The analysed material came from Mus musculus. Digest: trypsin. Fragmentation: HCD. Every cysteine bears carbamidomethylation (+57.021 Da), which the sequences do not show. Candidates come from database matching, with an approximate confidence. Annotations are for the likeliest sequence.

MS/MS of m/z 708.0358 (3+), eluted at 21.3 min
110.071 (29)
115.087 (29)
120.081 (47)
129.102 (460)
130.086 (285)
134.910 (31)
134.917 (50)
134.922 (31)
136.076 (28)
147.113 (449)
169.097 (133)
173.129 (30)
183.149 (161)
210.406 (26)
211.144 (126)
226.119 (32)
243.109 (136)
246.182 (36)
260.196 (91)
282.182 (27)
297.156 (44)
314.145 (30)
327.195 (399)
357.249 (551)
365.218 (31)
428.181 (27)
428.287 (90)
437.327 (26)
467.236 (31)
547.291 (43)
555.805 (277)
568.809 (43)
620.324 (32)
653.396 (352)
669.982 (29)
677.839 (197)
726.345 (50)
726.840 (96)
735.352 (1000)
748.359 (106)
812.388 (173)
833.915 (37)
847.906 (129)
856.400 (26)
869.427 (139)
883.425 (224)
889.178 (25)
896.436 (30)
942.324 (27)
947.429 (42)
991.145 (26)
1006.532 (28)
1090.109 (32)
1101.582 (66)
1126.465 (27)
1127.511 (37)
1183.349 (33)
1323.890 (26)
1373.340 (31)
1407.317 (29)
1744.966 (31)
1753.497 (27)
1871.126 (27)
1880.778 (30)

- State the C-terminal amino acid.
  Residue: lysine (K).

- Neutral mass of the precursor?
  2121.086 Da, the result of (m/z minus 1.00728) times 3.

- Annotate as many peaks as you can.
  129.102 y1-H2O, 130.086 y1-NH3, 147.113 y1, 169.097 internal AP, 183.149 internal PL-CO, 211.144 internal PL, 226.119 internal PGA, 260.196 y2, 282.182 internal APL, 297.156 internal PGAA, 327.195 b5²⁺, 357.249 y3, 428.287 y4, 547.291 b9-NH3²⁺, 555.805 b9²⁺, 620.324 b10²⁺, 677.839 b11²⁺, 726.345 b12-H2O²⁺, 726.840 b12-NH3²⁺, 735.352 b12²⁺, 812.388 b14²⁺, 847.906 b15²⁺, 883.425 b16²⁺, 896.436 y17-H2O²⁺, 1127.511 y11

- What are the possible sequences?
  RRKPDQTLDEDDPGAAPLK (prob. 99%)

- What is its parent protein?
  Basigin (Bsg, P18572), residues 352 to 370.

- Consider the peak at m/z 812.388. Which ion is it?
  The peak at m/z 812.388 comes from b14²⁺, that is, the first 14 residues (RRKPDQTLDEDDPG), charge 2+.

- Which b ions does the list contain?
  b5, b9, b10, b11, b12, b14, b15 and b16.

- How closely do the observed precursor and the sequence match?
  The mass error is +1.9 ppm, as the calculated m/z is 708.0344.